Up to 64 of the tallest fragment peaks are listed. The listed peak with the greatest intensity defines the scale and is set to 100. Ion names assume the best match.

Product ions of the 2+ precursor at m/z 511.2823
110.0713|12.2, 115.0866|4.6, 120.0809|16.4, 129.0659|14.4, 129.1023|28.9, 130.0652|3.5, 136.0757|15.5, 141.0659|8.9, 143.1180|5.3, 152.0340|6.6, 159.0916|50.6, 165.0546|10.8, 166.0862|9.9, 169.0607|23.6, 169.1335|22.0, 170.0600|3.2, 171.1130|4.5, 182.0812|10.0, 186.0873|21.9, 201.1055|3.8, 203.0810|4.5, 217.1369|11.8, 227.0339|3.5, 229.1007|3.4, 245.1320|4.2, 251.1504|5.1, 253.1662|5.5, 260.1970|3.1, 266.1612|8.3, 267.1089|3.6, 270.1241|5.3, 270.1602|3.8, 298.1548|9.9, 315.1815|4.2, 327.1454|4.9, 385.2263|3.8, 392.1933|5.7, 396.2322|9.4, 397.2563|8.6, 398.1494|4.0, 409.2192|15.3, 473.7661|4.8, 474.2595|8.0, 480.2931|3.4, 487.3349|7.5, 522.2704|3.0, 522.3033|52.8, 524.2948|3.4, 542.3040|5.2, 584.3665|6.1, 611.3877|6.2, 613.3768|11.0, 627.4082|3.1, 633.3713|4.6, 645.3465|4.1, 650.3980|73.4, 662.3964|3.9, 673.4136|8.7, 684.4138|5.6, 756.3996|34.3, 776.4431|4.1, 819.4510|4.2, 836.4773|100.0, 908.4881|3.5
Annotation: 182.08: y1 +Y, 409.22: y3 +RA, 522.30: y4 +I, 650.40: y5 +K, 836.48: y6 +W, 186.09: b2 +GQ, 385.23: b6^2+, 392.19: y3-NH3, 633.37: y5-NH3, 819.45: y6-NH3, 474.26: y7-NH3^2+, 169.06: b2-NH3, 315.18: int. WK, 584.37: int. WKIR, 136.08: immonium Y, 159.09: immonium W
Interpretation: GQWKIRAY
Match confidence: 99%
Mods: none
Elemental formula: C48H72N14O11
Theoretical neutral mass: 1020.5505 Da
Intensity explained: 52%
Cleavages seen: 6 of 7
Protein: Complement C3 (C3, P01024)
Residues: 202-209
Taxon: Homo sapiens
Measured neutral mass: 1020.550 Da
Order not fixed by the main ion series: G1-Q2

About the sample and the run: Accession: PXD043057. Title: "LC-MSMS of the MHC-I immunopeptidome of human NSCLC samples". Sample species: Homo sapiens. Conditions of this sample: material: lung tumor tissue; clinical group: non-small cell lung carcinoma; extract: MHC class I immunoprecipitation (W6/32), eluted peptides. Peptides analyzed as is, no protease digest. Instrument for these spectra: orbitrap.